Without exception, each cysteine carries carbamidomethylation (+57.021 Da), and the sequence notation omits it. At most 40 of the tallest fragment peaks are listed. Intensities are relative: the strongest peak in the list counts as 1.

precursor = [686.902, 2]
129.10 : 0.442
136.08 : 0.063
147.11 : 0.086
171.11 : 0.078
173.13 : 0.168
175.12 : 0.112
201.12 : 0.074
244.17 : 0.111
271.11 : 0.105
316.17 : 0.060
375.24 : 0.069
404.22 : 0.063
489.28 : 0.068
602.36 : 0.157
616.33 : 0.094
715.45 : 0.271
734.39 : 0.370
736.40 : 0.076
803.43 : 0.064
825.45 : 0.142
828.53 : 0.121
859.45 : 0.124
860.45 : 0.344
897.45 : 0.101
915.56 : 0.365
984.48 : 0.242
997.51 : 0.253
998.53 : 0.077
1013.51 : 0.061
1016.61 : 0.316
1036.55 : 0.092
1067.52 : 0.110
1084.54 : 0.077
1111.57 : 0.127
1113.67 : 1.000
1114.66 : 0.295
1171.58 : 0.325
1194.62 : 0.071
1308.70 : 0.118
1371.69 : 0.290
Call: MKPTSILINISR - high, 98%
PTMs: none; Formula: C60H109N17O17S; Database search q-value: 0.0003; Precursor neutral mass: 1371.789 Da
Ion assignments: 1113.67 is y10, 915.56 is y8, 1016.61 is y9, 715.45 is y6, 602.36 is y5, 828.53 is y7, 175.12 is y1, 375.24 is y3, 489.28 is y4

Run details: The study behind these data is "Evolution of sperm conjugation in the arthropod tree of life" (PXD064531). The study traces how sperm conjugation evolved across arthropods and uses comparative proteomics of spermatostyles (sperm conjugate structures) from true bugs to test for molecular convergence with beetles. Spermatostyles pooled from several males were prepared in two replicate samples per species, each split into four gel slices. Experimental condition: organism: Cuerna striata; material: spermatostyles (pooled from several males); extract: SDS-PAGE gel slice, in-gel tryptic digest; fraction: gel slice 4. The digestion used trypsin. Data acquired on Orbitrap Fusion Lumos.